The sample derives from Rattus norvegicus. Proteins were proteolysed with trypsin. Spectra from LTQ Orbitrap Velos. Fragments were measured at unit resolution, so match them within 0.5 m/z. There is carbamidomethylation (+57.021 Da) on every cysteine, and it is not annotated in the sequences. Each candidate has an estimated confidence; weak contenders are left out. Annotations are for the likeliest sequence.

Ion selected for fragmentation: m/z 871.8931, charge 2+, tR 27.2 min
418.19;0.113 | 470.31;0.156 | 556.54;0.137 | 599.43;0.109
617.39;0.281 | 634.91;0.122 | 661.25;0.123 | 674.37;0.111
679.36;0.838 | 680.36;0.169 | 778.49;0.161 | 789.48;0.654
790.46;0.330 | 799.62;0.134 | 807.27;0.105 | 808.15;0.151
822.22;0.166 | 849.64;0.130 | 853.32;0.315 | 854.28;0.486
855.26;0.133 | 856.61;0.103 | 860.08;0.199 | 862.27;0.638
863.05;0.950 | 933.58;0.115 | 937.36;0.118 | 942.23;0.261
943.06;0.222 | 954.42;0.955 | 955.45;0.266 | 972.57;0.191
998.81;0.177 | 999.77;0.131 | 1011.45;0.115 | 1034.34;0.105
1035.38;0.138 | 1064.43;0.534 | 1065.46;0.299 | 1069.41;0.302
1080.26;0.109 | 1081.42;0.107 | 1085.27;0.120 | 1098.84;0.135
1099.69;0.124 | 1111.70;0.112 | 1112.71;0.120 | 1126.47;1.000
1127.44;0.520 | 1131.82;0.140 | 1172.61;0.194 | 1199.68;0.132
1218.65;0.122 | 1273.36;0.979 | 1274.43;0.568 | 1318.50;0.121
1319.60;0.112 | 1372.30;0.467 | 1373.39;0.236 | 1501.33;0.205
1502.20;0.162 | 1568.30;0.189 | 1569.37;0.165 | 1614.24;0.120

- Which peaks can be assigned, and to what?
  y3 418.19 | b4 470.31 | b5-H2O 599.43 | b5 617.39 | b6 674.37 | y5 679.36 | y5 isotope 680.36 | b7 789.48 | b7 isotope 790.46 | y13++ 808.15 | prec-H2O++ 863.05 | y7-NH3 937.36 | y7 954.42 | y7 isotope 955.45 | b9 1064.43 | b9 isotope 1065.46 | y8 1069.41 | y9 1126.47 | y9 isotope 1127.44 | y10 1273.36 | y10 isotope 1274.43

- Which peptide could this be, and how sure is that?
  KLEVFGDCDNFQDR, probability 0.99